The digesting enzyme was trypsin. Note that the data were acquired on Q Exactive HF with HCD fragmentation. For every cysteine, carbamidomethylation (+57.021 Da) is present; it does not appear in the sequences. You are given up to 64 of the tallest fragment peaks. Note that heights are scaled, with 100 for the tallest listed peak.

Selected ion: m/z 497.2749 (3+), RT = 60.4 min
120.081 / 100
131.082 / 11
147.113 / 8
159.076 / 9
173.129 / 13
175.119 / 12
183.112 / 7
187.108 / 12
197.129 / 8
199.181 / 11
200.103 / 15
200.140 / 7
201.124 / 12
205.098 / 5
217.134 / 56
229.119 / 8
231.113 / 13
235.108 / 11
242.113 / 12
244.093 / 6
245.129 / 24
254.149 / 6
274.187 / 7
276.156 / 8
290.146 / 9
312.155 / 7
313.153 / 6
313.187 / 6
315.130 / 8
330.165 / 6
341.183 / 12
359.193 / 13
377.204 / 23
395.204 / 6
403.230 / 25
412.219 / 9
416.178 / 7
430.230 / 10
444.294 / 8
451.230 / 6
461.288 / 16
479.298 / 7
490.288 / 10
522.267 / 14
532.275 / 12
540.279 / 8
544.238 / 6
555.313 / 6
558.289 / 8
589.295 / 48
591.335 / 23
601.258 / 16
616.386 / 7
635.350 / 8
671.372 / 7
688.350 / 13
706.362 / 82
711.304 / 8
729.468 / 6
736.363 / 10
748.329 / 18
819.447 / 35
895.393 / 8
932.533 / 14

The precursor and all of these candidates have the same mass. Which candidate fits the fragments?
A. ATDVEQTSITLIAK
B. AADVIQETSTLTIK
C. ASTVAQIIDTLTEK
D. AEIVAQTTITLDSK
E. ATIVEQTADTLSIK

The peptide is ASTVAQIIDTLTEK (C).

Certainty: firm
Labelled peaks: 131.082 a2, 147.113 y1, 159.076 b2, 242.113 b3-H2O, 276.156 y2, 312.155 internal-IDT-H2O, 313.187 internal-AQI, 330.165 internal-IDT, 341.183 b4-H2O, 359.193 b4, 377.204 y3, 412.219 b5-H2O, 430.230 b5, 490.288 y4, 540.279 b6-H2O, 558.289 b6, 591.335 y5, 671.372 b7, 688.350 y6-H2O, 706.362 y6, 819.447 y7, 932.533 y8